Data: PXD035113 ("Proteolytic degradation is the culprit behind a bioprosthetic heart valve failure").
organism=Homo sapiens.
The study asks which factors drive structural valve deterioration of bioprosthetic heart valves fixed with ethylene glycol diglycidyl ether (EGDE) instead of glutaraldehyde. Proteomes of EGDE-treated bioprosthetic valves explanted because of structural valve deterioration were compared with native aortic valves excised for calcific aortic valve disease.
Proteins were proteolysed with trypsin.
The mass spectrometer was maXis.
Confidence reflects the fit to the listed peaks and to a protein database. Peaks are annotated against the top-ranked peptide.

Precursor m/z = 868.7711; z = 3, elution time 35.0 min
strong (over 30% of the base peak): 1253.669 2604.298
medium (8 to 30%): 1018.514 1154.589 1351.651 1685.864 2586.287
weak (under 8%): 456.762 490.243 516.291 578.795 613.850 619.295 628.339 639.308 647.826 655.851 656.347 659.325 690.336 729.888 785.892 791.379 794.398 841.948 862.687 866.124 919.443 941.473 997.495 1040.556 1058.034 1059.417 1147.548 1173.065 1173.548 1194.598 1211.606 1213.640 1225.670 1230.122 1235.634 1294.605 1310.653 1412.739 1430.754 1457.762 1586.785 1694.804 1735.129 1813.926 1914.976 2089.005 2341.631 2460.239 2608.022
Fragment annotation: 490.24 y4; 619.30 y5; 690.34 y6; 791.38 y7; 919.44 y8; 1018.51 y9; 1147.55 y10; 1294.61 y11; 1351.65 y12; 2089.01 y19; 516.29 b4; 1040.56 b9; 1154.59 b10; 1253.67 b11; 655.85 b12^2+; 1457.76 b13; 1586.79 b14; 1685.86 b15; 1813.93 b16; 1914.98 b17; 1058.03 b19^2+; 1173.07 b21^2+; 639.31 y11-NH3^2+; 1235.63 b11-H2O; 1225.67 a11; 2604.30 parent
Potential peptides:
1) PYRVPANLENVGFEVQTAEDDLK (prob. 0.99)
Chemical formula: C115H178N30O39
Calculated monoisotopic mass: 2603.2867 Da
Intensity explained: 81%
Source protein: Complement component C6 (C6, P13671)
Protein positions: 229-251
Precursor neutral mass: 2603.291 Da
Specificity: one end was not made by the enzyme